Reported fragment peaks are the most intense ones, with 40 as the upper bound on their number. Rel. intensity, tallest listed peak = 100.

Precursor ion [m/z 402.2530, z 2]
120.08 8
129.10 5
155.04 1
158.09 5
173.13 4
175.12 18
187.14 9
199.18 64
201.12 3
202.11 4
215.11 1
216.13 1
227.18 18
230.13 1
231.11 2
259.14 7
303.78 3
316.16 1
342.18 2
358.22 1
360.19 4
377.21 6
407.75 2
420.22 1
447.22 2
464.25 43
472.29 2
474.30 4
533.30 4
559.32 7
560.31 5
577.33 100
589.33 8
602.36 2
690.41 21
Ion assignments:
  158.09 y_1-NH3
  173.13 internal LS-CO
  175.12 y_1
  199.18 a_2
  201.12 internal LS
  227.18 b_2
  259.14 y_2-NH3
  360.19 y_3-NH3
  377.21 y_3
  447.22 y_4-NH3
  464.25 y_4
  559.32 y_5-H2O
  560.31 y_5-NH3
  577.33 y_5
  690.41 y_6
Best candidate: LLLSTTR, probability 0.99
Theoretical neutral mass: 802.4913 Da
Precursor mass error: +0.2 ppm
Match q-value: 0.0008
Protein's organism: Escherichia coli
Observed mass: 802.491 Da
Order taken from the database: none

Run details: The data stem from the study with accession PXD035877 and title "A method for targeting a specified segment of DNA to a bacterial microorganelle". The sample comes from Escherichia coli. The study repurposes the Citrobacter freundii propanediol utilisation (Pdu) microcompartment, expressed in Escherichia coli, to package a specified DNA segment via an engineered LacI repressor targeted into the shell lumen. Twin-Strep-tagged microcompartments were affinity-purified, separated by SDS-PAGE, and selected gel bands were analysed by mass spectrometry to identify shell proteins and the PduD(1-18)-LacI-EGFP fusion. Sample details: strain: JW0336 (Keio collection, lacI deletion); material: affinity-purified Pdu microcompartments; treatment: L-arabinose induction; dose: 0.4% L-arabinose; time: 1 h induction; medium: M9 minimal medium with 0.2% glucose; extract: SDS-PAGE gel band tryptic digest; method: nanoLC C18, solariX XR FT-ICR, HCD MS/MS. Peptides were produced with trypsin as the protease. The peptide ions were fragmented by HCD.